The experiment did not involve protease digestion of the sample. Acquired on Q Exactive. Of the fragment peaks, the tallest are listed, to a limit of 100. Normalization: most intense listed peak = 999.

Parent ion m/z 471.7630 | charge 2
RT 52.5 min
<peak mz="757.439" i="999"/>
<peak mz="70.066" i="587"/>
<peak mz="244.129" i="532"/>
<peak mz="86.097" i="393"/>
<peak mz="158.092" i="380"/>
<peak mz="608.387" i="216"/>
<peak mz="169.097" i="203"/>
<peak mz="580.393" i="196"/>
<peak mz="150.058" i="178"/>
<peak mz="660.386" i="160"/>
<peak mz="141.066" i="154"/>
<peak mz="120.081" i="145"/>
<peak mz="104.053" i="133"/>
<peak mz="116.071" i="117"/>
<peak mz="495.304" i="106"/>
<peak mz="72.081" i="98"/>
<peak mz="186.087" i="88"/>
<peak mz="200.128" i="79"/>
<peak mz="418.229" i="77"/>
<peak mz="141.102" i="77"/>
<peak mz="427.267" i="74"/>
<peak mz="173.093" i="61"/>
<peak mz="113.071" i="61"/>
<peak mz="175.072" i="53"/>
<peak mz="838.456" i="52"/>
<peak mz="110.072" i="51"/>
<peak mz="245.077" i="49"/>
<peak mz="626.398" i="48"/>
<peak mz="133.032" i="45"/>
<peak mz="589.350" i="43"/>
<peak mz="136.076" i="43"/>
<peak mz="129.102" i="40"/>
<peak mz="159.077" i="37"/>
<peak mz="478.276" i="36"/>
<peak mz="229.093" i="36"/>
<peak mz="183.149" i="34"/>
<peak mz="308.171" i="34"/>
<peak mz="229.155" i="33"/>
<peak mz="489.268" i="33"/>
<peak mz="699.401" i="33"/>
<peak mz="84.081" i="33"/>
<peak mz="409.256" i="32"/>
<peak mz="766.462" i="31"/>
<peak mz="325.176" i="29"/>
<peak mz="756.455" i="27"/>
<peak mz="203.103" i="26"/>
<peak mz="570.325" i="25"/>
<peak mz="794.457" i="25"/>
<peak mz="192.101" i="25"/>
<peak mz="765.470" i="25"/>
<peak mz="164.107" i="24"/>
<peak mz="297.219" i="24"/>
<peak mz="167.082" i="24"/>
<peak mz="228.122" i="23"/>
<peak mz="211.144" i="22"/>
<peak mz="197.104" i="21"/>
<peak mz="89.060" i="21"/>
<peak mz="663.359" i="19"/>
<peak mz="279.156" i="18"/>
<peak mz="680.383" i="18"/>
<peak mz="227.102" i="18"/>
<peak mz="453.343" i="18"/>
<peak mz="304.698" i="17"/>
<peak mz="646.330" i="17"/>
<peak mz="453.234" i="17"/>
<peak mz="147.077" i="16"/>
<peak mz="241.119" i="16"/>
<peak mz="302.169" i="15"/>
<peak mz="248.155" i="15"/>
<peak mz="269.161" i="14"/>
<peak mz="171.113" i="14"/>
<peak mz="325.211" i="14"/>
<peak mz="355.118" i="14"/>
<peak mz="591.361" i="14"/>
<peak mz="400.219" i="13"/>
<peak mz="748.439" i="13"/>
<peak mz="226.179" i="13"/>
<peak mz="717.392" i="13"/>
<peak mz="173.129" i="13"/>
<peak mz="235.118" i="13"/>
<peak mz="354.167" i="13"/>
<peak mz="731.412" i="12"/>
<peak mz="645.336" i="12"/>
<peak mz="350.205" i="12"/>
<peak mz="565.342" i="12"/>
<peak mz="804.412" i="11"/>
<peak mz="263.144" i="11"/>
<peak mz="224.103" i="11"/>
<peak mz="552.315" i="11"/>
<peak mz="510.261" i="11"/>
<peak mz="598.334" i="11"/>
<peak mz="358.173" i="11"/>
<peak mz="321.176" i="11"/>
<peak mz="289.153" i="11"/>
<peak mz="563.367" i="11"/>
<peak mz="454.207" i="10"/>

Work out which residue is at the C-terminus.
Residue: methionine (M).

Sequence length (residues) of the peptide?
A total of 9 residues.

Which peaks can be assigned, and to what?
* 150.058 = y1 +M
* 263.144 = y2 +I
* 589.350 = y5 +RLG
* 660.386 = y6 +A
* 757.439 = y7 +P
* 186.087 = b2 +NA
* 680.383 = b7
* 663.359 = b7-NH3
* 158.092 = a2
* 141.102 = int AP-CO
* 169.097 = int AP
* 171.113 = int LG
* 495.304 = int PARLG
* 608.387 = int PARLGI
* 70.066 = imm(P)
* 86.097 = imm(L/I)
* 104.053 = imm(M)

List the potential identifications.
NAPARLGIM
Confidence in the match: 0.95

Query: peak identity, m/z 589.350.
The ion observed at m/z 589.350 is y5. It represents the last 5 residues (RLGIM), charge 1+.

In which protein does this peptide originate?
Ameloblastin (AMBN, Q9NP70), residues 252 to 260.